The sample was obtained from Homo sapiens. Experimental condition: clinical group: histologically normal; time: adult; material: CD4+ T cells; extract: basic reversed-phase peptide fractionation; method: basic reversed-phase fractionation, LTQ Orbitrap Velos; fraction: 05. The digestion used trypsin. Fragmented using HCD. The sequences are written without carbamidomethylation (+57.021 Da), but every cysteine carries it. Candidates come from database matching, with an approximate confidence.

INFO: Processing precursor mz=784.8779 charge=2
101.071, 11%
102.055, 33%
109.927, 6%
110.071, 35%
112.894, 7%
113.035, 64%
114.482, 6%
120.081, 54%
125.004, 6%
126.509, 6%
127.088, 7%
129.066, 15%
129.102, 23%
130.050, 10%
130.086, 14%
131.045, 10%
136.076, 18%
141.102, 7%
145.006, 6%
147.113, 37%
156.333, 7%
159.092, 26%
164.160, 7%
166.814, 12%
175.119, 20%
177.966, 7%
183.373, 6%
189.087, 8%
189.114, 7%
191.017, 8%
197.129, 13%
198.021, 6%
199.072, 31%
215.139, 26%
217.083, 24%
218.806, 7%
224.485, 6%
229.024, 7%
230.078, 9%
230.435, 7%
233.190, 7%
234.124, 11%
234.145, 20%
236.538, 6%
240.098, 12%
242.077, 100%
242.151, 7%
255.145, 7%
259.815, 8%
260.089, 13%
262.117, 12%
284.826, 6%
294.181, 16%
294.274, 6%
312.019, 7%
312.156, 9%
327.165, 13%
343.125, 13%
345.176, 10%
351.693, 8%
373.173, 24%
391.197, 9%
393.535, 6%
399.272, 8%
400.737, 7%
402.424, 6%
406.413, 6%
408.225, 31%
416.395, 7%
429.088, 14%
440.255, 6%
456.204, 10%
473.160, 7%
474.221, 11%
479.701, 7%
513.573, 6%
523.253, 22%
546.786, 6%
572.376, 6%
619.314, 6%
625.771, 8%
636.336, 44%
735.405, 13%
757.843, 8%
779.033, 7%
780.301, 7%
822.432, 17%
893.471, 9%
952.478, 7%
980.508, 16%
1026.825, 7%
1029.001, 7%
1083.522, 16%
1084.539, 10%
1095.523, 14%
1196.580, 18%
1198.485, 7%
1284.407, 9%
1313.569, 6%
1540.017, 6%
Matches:
1) [Carbamyl]-SELTDSASVLDNFK [99%]
Molecular formula: C66H105N17O27 | Monoisotopic mass: 1567.7366 Da | Backbone bonds with an ion: 13 of 13 | Source protein: Striatin (STRN, O43815) | Location: 222-235 | Species: Homo sapiens | Neutral mass: 1567.741 Da | Order not fixed by the main ion series: none
Peak assignments:
- imm. E, 102.055
- imm. F, 120.081
- y(1)-H2O+, 129.102
- y(1)-NH3+, 130.086
- b(1)+, 131.045
- y(1)+, 147.113
- b(2)-H2O+, 242.077
- b(2)+, 260.089
- y(2)+, 294.181
- a(3)+, 345.176
- b(3)+, 373.173
- y(3)-NH3+, 391.197
- y(3)+, 408.225
- b(4)+, 474.221
- y(4)+, 523.253
- y(5)-NH3+, 619.314
- y(5)+, 636.336
- y(6)+, 735.405
- y(7)+, 822.432
- y(8)+, 893.471
- y(9)+, 980.508
- y(10)+, 1095.523
- y(11)+, 1196.580